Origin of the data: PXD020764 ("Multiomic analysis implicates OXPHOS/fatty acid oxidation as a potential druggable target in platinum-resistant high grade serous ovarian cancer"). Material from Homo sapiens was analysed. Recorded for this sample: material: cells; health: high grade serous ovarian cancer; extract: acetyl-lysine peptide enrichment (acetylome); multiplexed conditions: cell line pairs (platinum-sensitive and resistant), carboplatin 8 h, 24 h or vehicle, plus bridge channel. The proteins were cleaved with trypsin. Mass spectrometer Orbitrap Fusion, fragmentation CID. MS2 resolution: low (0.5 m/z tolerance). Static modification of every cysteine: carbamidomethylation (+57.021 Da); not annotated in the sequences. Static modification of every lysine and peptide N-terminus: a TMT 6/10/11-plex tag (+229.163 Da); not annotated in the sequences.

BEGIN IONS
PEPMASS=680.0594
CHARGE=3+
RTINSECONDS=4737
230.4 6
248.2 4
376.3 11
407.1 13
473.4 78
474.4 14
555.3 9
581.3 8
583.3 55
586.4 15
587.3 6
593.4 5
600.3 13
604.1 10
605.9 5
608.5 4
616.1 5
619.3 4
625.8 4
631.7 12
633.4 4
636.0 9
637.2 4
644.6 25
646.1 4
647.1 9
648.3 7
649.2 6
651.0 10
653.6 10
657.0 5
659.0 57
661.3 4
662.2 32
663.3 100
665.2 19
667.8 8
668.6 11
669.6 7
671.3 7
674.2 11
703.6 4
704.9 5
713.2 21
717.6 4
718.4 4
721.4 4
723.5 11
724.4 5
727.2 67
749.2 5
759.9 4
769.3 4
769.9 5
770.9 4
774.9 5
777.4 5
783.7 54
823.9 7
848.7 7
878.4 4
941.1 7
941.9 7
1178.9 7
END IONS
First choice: YSIAITWGGHHIPK 99%
Elemental formula: C91[13C]8H150N22[15N]2O22; Error: -0.1 ppm; Backbone bonds with an ion: 6 of 13; Organism: Homo sapiens; Order not fixed by the main ion series: Y1-I3, A4-I5, W7-H11
What each peak is:
* 376.3 = y1
* 473.4 = y2
* 474.4 = y2 M+1
* 555.3 = b13³⁺
* 586.4 = y3
* 587.3 = y3 M+1
* 593.4 = b3
* 631.7 = y9²⁺
* 674.2 = precursor-H2O³⁺
* 723.5 = y4 or y11²⁺
* 727.2 = b11²⁺
* 777.4 = b5
* 783.7 = b12²⁺
* 878.4 = b6